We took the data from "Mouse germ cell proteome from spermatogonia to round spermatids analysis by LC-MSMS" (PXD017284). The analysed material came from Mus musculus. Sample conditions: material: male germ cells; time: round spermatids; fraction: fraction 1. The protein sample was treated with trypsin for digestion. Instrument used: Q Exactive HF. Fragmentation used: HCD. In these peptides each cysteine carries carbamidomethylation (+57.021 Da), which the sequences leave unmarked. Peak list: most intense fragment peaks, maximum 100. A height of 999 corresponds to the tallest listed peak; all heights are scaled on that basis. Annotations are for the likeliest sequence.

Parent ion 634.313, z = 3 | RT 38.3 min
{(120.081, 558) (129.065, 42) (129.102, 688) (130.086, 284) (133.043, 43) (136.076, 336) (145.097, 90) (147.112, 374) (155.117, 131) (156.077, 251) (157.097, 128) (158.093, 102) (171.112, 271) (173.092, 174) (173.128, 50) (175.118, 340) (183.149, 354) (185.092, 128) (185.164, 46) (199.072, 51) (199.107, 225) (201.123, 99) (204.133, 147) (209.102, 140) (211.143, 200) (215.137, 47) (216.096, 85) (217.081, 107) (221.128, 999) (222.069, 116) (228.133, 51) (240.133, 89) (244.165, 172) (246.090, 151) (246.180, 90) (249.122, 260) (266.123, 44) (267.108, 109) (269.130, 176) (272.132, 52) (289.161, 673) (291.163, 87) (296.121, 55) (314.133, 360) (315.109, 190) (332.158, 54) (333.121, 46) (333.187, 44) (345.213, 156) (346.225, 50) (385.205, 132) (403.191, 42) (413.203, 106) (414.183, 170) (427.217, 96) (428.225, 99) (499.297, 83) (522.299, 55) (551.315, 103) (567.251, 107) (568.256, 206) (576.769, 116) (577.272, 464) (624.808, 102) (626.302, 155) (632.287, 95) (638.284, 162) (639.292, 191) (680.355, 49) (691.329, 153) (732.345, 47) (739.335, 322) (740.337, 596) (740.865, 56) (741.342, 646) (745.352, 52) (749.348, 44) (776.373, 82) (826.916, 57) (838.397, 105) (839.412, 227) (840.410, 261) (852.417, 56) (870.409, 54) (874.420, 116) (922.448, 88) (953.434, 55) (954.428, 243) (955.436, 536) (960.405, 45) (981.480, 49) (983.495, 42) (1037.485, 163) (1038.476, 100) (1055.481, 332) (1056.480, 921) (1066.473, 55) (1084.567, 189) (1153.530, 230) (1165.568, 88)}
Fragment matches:
  147.112 y1 +K
  246.180 y2 +V
  551.315 y5 +GTF
  680.355 y6 +E
  922.448 y8 +NQ
  1037.485 y9 +D
  1165.568 y10 +K
  691.329 y12^2 +SE
  740.865 y13^2 +V
  776.373 y14^2 +A
  826.916 y15^2 +T
  249.122 b2 +TF
  129.102 y1-18
  130.086 y1-17
  639.292 y11-17^2
  732.345 y13-17^2
  332.158 b3-18
  403.191 b4-18
  221.128 a2
  120.081 F immonium
Match: TFTAVSEKDNQEGTFVK
Confidence in the match: confident, 99%
Calculated monoisotopic mass: 1899.9214 Da
Bond coverage: 11 of 16
Protein: Bleomycin hydrolase (Blmh, Q8R016)
Position in protein: 375-391
Observed mass: 1899.917 Da
Termini: one end was not made by the enzyme
Order not fixed by the main ion series: T1-F2, S6-E7, N10-Q11, G13-F15